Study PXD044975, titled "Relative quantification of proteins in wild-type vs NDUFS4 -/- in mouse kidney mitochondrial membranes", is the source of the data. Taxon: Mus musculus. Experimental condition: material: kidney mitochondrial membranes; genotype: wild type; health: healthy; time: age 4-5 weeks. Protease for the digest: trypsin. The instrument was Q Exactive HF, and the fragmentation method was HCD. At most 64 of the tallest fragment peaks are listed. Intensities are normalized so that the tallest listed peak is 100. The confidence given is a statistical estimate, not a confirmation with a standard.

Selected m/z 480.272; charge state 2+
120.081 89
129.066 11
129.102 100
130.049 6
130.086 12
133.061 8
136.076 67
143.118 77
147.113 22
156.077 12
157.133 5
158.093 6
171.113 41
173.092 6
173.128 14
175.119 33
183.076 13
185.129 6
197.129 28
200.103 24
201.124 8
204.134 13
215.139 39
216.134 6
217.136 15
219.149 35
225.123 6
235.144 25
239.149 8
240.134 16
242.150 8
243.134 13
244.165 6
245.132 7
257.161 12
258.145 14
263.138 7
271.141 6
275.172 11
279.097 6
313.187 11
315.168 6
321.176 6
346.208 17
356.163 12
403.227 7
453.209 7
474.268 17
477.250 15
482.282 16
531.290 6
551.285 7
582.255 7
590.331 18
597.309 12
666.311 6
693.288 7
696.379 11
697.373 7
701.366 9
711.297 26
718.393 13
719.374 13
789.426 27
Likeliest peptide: AVAQLMAQK
ID confidence: 0.99
Also possible: none in contention
Calculated monoisotopic mass: 958.5270 Da | Share of listed intensity explained: 38% | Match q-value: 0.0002 | From protein: 3-oxoacyl-[acyl-carrier-protein] reductase (Cbr4, Q91VT4) | Location: 17-25 | Observed mass: 958.529 Da | Order taken from the database: A1-V2
Peak annotations:
120.081 89 ?
129.066 11 ?
129.102 100 y1-H2O+
130.049 6 ?
130.086 12 y1-NH3+
133.061 8 ?
136.076 67 ?
143.118 77 a2+
147.113 22 y1+
156.077 12 ?
157.133 5 ?
158.093 6 ?
171.113 41 b2+
173.092 6 ?
173.128 14 ?
175.119 33 ?
183.076 13 ?
185.129 6 ?
197.129 28 ?
200.103 24 ?
201.124 8 ?
204.134 13 ?
215.139 39 ?
216.134 6 ?
217.136 15 ?
219.149 35 ?
225.123 6 ?
235.144 25 ?
239.149 8 ?
240.134 16 ?
242.150 8 b3+
243.134 13 ?
244.165 6 ?
245.132 7 ?
257.161 12 y2-H2O+
258.145 14 y2-NH3+
263.138 7 ?
271.141 6 ?
275.172 11 y2+
279.097 6 ?
313.187 11 internal-AQL
315.168 6 ?
321.176 6 ?
346.208 17 y3+
356.163 12 ?
403.227 7 ?
453.209 7 ?
474.268 17 ?
477.250 15 y4+
482.282 16 ?
531.290 6 ?
551.285 7 ?
582.255 7 ?
590.331 18 y5+
597.309 12 b6-NH3+
666.311 6 ?
693.288 7 ?
696.379 11 ?
697.373 7 ?
701.366 9 y6-NH3+
711.297 26 ?
718.393 13 y6+
719.374 13 ?
789.426 27 y7+